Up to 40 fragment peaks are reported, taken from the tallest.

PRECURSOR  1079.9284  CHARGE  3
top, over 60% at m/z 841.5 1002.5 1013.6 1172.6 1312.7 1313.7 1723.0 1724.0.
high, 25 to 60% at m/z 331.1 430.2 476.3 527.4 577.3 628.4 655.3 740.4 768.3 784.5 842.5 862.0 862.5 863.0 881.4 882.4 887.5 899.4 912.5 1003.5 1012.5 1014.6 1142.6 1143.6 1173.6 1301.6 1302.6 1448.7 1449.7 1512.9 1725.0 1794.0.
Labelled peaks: none made
Ranked matches: unassigned

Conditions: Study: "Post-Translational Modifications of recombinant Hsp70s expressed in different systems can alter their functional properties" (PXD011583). Sample conditions: extract: in-gel trypsin digest. Mass spectrometer: Q Exactive. MS2 resolution: low (0.5 m/z tolerance).